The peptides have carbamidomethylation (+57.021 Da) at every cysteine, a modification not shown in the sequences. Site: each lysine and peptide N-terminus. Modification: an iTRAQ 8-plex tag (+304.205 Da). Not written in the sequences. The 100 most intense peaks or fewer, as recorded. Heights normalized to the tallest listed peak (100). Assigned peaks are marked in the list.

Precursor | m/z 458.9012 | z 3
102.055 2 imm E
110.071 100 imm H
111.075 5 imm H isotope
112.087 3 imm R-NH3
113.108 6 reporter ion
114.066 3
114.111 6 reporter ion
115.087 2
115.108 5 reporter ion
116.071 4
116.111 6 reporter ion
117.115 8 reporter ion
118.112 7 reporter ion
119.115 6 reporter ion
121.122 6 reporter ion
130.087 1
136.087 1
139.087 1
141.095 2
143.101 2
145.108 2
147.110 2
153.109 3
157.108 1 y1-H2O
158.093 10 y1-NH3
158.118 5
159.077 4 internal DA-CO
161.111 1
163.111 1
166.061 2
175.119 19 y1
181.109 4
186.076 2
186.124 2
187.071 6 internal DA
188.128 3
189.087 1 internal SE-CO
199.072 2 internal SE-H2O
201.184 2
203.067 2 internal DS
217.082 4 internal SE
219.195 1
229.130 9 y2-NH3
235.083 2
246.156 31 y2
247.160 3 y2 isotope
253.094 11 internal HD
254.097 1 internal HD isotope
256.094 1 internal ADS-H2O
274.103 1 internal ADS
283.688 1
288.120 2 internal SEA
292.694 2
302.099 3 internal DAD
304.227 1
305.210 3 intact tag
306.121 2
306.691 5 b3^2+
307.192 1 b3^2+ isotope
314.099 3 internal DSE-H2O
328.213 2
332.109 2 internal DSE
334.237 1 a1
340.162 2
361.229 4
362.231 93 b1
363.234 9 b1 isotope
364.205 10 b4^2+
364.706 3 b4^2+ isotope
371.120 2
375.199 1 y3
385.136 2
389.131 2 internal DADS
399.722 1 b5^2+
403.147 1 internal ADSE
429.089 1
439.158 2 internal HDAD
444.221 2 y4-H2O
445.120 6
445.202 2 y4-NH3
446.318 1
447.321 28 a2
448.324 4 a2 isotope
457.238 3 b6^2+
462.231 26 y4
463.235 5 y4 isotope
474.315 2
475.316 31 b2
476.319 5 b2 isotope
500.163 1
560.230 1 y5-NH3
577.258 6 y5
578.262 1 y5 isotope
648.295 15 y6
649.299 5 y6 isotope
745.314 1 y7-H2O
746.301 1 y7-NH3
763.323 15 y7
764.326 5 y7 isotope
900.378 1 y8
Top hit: GIHDADSEAR
Confidence: confident
Mods: only the fixed ones; Elemental formula: C49[13C]7H91N18[15N]O21; Matched intensity: 88%; Cleavages seen: 9 of 9; Protein match: Cytoplasmic linker associated protein 1 (Clasp1, F1LNQ9); Residues: 494-503; Neutral mass: 1373.682 Da

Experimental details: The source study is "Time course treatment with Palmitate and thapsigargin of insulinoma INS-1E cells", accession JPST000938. Biological source: Rattus rattus. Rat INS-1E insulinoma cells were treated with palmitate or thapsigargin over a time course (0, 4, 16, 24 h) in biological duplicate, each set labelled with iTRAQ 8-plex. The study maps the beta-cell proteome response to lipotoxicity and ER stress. Conditions of this sample: material: INS-1E insulinoma cells; strain: INS-1E. The protein sample was treated with trypsin for digestion. MS2 spectra: HCD, acquired on LTQ Orbitrap Velos.